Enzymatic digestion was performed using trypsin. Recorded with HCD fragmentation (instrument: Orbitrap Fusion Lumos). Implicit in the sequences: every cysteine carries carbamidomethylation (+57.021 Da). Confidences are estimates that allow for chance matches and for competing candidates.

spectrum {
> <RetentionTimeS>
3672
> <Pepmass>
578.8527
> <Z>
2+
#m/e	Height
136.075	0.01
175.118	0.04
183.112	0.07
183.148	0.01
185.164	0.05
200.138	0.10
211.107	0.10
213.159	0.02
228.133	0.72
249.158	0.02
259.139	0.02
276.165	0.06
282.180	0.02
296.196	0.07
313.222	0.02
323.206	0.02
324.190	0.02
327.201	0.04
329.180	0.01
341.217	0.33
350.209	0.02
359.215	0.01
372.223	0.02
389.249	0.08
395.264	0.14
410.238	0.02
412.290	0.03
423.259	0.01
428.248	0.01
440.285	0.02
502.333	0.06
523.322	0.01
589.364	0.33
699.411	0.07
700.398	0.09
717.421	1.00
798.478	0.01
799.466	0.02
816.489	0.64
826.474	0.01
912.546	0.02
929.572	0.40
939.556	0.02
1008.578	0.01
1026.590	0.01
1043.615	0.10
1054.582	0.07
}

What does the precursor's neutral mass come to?
1155.691 Da = 2 × (m/z − 1.00728).

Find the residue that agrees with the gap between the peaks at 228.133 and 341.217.
Here the gap is 113.084, a match for leucine or isoleucine (L/I) with its residue mass of 113.084.

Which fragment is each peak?
175.118: y(1) +R | 276.165: y(2) +T | 389.249: y(3) +I | 502.333: y(4) +I | 589.364: y(5) +S | 717.421: y(6) +Q | 359.215: y(6)²⁺ | 816.489: y(7) +V | 929.572: y(8) +L | 1043.615: y(9) +N | 228.133: b(2) +LN | 341.217: b(3) +L | 440.285: b(4) +V | 259.139: y(2)-NH3 | 372.223: y(3)-NH3 | 699.411: y(6)-H2O | 700.398: y(6)-NH3 | 350.209: y(6)-H2O²⁺ | 798.478: y(7)-H2O | 799.466: y(7)-NH3 | 912.546: y(8)-NH3 | 1026.590: y(9)-NH3 | 211.107: b(2)-NH3 | 323.206: b(3)-H2O | 324.190: b(3)-NH3 | 423.259: b(4)-NH3 | 200.138: a(2) | 313.222: a(3) | 412.290: a(4) | 185.164: LV-CO internal | 213.159: LV internal | 327.201: NLV internal | 329.180: QSI internal | 428.248: LVQS internal

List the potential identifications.
LNLVQSIITR (prob. 99%)

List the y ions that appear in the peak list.
y1, y2, y3, y4, y5, y6, y7, y8 and y9.

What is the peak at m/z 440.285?
At m/z 440.285 the ion is b(4), which denotes the first 4 residues (LNLV), charge 1+.

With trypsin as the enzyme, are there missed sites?
No.

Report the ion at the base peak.
The peak at m/z 717.421 comes from y(6), that is, the last 6 residues (QSIITR), charge 1+.